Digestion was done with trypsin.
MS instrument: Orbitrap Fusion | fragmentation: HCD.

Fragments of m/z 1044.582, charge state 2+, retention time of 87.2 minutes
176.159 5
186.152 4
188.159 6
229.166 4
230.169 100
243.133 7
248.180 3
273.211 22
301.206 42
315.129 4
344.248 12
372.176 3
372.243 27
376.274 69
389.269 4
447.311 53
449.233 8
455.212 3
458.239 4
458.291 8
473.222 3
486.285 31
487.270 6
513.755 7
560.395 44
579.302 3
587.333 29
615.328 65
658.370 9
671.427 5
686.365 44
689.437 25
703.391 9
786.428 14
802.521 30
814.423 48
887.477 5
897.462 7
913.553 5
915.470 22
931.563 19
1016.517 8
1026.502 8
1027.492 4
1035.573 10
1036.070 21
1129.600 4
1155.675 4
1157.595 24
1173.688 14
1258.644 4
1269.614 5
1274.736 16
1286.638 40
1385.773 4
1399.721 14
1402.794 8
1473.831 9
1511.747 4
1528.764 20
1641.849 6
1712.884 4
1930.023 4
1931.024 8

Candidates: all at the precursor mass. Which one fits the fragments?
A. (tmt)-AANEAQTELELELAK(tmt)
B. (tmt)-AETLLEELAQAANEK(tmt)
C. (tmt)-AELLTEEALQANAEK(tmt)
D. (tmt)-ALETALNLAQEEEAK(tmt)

Best fit: A

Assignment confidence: 99%
Peak identities: 230.17: cleaved tag | 243.13: internal EL | 273.21: a1 | 301.21: b1 | 315.13: internal ANE | 344.25: a2 | 372.18: internal ELE | 372.24: b2 | 376.27: y1 | 447.31: y2 | 458.29: a3 | 473.22: internal TELE | 486.29: b3 | 560.40: y3 | 587.33: a4 | 615.33: b4 | 658.37: a5 | 671.43: y4-H2O | 686.37: b5 | 689.44: y4 | 786.43: a6 | 802.52: y5 | 814.42: b6 | 887.48: a7 | 897.46: b7-H2O | 913.55: y6-H2O | 915.47: b7 | 931.56: y6 | 1026.50: b8-H2O | 1027.49: b8-NH3 | 1035.57: prec-H2O^2+ | 1036.07: prec-NH3^2+ | 1129.60: a9 | 1155.68: y8-H2O | 1157.60: b9 | 1173.69: y8 | 1258.64: a10 | 1269.61: b10-NH3 | 1274.74: y9 | 1286.64: b10 | 1385.77: y10-NH3 | 1399.72: b11 | 1402.79: y10 | 1473.83: y11 | 1511.75: b12-NH3 | 1528.76: b12 | 1641.85: b13 | 1712.88: b14